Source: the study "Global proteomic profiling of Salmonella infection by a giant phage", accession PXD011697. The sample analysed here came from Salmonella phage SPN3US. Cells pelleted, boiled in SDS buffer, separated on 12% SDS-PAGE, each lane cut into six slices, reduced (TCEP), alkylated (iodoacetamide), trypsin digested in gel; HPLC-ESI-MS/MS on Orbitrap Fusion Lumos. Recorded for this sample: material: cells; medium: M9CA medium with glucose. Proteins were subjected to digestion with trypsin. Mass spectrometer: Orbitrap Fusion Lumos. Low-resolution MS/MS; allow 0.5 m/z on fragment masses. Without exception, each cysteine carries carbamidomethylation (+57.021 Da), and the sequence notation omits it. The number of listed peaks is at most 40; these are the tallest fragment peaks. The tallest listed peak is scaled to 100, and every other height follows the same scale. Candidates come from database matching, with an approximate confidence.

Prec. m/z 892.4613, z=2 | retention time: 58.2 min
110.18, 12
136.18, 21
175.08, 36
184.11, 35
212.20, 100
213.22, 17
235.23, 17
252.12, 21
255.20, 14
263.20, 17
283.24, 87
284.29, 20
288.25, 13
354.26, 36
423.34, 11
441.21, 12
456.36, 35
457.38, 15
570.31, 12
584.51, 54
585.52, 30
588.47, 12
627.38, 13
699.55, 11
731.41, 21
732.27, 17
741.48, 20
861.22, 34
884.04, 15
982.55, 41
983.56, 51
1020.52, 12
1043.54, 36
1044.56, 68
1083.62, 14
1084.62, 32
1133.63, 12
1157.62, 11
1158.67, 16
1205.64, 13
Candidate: [Delta:H(2)C(2)]-NAAASM[Oxidation]ITPWDKPAIR (confidence 90%)
Explained intensity: 49%
Backbone bonds with an ion: 12 of 15
Organism: Salmonella phage
Order not shown by the fragments: N1-A2, P9-W10, P13-A14
Annotation:
mz,ion
175.08,y1
288.25,y2
456.36,y4
584.51,y5
699.55,y6
982.55,y8
1083.62,y9
212.20,b2
283.24,b3
354.26,b4
441.21,b5
588.47,b6
423.34,b5-H2O
570.31,b6-H2O
184.11,a2
255.20,a3